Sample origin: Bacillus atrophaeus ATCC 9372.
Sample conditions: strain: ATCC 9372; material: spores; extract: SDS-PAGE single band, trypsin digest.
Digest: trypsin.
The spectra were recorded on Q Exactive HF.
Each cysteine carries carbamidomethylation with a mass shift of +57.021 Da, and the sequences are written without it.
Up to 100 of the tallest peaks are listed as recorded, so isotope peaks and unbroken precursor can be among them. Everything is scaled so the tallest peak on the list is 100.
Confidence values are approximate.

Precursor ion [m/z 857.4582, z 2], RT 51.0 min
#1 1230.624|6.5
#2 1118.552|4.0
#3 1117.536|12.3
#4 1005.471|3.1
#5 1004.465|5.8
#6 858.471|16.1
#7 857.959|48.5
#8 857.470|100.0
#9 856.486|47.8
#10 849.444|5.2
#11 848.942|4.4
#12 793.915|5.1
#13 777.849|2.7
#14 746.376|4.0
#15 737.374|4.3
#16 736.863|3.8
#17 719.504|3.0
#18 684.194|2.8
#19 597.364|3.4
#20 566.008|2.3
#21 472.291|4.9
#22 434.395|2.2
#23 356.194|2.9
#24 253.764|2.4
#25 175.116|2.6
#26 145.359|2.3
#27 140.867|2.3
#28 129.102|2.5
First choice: KLNQLIEEAKGEEGR, probability 90%
Intensity explained: 17%; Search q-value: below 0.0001; Protein match: TepA (BATR1942_06200, A0ABM5LWH2); Position in protein: 228-242; Neutral mass: 1712.902 Da; Residues the ladder does not order: K1-L2, N3-Q4, A9-G14
Peak identities: y10 = 1117.54, y11 = 1230.62, y9 = 1004.47, precursor-NH3++ isotope = 849.44, precursor-NH3++ = 848.94, y7 = 746.38, y13++ = 736.86, b5 = 597.36, y9 isotope = 1005.47, y1 = 175.12